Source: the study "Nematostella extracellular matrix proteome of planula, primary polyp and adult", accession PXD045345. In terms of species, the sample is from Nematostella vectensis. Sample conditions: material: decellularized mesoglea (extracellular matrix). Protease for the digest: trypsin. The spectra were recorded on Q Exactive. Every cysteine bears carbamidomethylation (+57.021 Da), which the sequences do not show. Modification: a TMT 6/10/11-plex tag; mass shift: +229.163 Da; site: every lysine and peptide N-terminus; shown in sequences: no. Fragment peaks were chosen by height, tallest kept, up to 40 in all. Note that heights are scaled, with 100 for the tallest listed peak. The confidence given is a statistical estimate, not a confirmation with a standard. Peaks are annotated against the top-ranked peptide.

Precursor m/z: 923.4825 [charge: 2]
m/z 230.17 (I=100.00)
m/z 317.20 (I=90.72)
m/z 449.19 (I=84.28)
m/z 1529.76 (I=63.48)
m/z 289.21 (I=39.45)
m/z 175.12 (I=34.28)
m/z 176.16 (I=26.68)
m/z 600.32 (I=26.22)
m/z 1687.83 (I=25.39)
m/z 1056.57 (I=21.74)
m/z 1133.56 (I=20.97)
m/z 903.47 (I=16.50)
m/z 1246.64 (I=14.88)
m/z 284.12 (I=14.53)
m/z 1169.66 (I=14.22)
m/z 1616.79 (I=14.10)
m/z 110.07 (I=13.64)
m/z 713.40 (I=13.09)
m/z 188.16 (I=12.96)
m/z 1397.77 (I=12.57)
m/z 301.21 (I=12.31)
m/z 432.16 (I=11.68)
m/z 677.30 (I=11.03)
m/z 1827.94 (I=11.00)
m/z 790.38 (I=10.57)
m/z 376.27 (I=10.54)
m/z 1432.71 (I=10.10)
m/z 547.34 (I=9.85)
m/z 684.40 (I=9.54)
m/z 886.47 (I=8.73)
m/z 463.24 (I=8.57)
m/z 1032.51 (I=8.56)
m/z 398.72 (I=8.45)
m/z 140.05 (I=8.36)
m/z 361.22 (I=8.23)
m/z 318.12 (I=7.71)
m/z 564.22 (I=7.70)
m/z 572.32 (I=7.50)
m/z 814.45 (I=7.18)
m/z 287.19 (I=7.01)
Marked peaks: 175.12 y1 +R, 449.19 y3 +NC, 564.22 y4 +D, 677.30 y5 +L, 790.38 y6 +I, 903.47 y7 +L, 1032.51 y8 +E, 1133.56 y9 +T, 1246.64 y10 +I, 1432.71 y12 +GE, 1529.76 y13 +P, 317.20 b1 +S, 600.32 b4 +PGE, 713.40 b5 +I, 814.45 b6 +T, 1056.57 b8 +EL, 1169.66 b9 +I, 1397.77 b11 +LD, 318.12 y2-NH3, 432.16 y3-NH3, 289.21 a1, 572.32 a4, 284.12 internal PGE, 230.17 whole tag
Proposed sequence: SPGEITELILDNCR
Certainty: near certain
Modifications: only the fixed ones; Monoisotopic mass: 1844.9505 Da; Precursor error: -0.0 ppm; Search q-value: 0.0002; Protein match: Acidic leucine-rich nuclear phosphoprotein 32 family member A (NEMVEDRAFT_v1g104042, A7S469); Protein's organism: Nematostella vectensis; Measured neutral mass: 1844.950 Da